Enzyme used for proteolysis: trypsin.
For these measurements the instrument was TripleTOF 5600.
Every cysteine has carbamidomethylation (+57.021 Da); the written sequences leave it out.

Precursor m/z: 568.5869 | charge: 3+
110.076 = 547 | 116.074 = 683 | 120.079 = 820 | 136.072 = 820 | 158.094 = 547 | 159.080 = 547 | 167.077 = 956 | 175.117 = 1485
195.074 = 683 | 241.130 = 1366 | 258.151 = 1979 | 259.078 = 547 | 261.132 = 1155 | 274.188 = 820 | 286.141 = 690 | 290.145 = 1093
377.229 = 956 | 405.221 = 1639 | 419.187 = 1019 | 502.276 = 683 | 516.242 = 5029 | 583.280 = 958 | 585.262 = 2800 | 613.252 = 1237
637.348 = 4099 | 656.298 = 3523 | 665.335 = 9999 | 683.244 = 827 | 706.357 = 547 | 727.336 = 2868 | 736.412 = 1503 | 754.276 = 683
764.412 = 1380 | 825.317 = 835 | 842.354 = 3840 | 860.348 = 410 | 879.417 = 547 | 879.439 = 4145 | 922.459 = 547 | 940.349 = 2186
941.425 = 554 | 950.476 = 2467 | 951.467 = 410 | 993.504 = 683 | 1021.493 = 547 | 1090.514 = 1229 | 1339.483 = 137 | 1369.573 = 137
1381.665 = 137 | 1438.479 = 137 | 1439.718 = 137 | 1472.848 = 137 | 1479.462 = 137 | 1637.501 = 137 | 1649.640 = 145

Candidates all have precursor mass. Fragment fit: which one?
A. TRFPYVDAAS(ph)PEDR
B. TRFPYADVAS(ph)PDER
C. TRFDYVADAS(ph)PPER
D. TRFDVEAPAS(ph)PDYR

Answer: A
Matched b and y fragment ions: 15 for A, 10 for B, 2 for C and 2 for D.

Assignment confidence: confident, 99%
Interpreted peaks:
120.079,Imm-F
158.094,y1-17
175.117,y1
241.130,b2-17
286.141,int VDA
290.145,y2
377.229,a3
405.221,b3
419.187,y3
502.276,b4
516.242,y4
585.262,y5-98
637.348,a5
656.298,y6-98
665.335,b5
683.244,y5
727.336,y7-98
736.412,a6
754.276,y6
764.412,b6
825.317,y7
842.354,y8-98
879.439,b7
940.349,y8
941.425,y9-98
950.476,b8
1021.493,b9
1090.514,b10-98